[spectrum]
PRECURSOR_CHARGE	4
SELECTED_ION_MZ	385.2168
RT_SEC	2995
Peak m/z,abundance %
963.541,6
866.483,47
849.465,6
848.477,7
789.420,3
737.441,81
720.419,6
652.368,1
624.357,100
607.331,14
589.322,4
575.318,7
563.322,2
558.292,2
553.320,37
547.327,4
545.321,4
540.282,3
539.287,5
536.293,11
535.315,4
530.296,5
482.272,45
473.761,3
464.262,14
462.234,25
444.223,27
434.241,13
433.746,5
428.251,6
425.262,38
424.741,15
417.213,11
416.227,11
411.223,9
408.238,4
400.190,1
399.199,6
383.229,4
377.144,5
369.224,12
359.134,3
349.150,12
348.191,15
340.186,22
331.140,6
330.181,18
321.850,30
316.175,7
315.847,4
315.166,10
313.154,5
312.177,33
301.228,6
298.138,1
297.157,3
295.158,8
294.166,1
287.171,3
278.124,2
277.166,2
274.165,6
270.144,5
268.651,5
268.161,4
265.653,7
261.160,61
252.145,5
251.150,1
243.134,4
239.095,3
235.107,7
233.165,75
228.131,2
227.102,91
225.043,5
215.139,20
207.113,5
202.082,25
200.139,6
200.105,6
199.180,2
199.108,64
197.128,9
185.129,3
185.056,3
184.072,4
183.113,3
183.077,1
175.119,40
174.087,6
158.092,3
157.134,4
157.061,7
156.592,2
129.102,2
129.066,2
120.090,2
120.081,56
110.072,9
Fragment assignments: 175.12 y1; 312.18 y2; 156.59 y2^2; 425.26 y3; 553.32 y4; 277.17 y4^2; 624.36 y5; 737.44 y6; 369.22 y6^2; 866.48 y7; 433.75 y7^2; 963.54 y8; 482.27 y8^2; 321.85 y8^3; 261.16 b2; 348.19 b3; 462.23 b4; 575.32 b5; 158.09 y1-17; 294.17 y2-18; 408.24 y3-17; 536.29 y4-17; 268.65 y4-17^2; 607.33 y5-17; 720.42 y6-17; 848.48 y7-18; 849.47 y7-17; 424.74 y7-18^2; 473.76 y8-17^2; 530.30 y9-17^2; 330.18 b3-18; 444.22 b4-18; 558.29 b5-17; 233.17 a2; 434.24 a4; 547.33 a5; 157.13 internal IA-28; 174.09 internal SN-28; 184.07 internal SN-18; 185.13 internal IA; 199.11 internal PE-28; 202.08 internal SN; 207.11 internal FS-28; 215.14 internal EI-28; 227.10 internal PE; 235.11 internal FS; 243.13 internal EI; 251.15 internal LH; 297.16 internal SNI-18; 315.17 internal SNI; 331.14 internal FSN-18; 340.19 internal IPE; 349.15 internal FSN; 411.22 internal PEIA; 652.37 internal PEIAQL; 110.07 immonium H; 120.08 immonium F
Interpretation: LFSNIPEIAQLHR, 99%
Molecular formula: C70H112N20O19; Monoisotopic mass: 1536.8413 Da; Matched intensity: 85%; Bond coverage: 11 of 12; Species: Homo sapiens; Precursor neutral mass: 1536.838 Da; Order not fixed by the main ion series: L1-F2

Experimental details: Source species: Homo sapiens. The protease used was trypsin. Fragmentation used: HCD.